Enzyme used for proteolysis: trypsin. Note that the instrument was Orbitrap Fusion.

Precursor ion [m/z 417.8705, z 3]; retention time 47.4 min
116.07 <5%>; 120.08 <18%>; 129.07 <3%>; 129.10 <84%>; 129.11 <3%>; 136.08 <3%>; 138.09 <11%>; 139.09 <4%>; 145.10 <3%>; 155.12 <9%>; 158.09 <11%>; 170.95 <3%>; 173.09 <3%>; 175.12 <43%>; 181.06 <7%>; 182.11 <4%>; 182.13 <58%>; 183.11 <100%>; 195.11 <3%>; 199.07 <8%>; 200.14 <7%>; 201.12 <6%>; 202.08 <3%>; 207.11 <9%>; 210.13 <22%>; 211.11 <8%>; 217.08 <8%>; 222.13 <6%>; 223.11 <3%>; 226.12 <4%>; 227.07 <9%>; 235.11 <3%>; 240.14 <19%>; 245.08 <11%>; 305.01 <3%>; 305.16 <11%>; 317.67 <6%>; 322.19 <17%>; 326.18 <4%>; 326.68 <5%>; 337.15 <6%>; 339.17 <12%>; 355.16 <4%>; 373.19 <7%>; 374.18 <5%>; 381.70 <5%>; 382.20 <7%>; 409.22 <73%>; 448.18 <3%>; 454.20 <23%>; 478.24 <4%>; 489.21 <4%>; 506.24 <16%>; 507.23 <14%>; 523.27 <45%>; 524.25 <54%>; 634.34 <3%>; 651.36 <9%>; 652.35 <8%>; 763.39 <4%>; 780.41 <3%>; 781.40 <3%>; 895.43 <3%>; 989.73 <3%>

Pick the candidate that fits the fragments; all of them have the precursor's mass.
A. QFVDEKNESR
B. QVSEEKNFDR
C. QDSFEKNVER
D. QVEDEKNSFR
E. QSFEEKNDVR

Chosen: D (QVEDEKNSFR). b and y ions matched in the spectrum: 2 for A, 1 for B, 1 for C, 8 for D and 2 for E.

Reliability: secure, 99%
Marked peaks: 409.22 is y3, 523.27 is y4, 175.12 is y1, 454.20 is b4-H2O, 210.13 is b2-H2O, 120.08 is Imm-F, 322.19 is y2, 506.24 is y4-NH3, 339.17 is b3-H2O, 305.16 is y2-NH3, 158.09 is y1-NH3, 651.36 is y5, 211.11 is b2-NH3, 382.20 is y6-NH3++, 200.14 is a2, 317.67 is y5-NH3++, 381.70 is y6-H2O++, 326.18 is y5++, 763.39 is y6-NH3, 780.41 is y6, 634.34 is y5-NH3, 895.43 is y7, 129.11 is Imm-R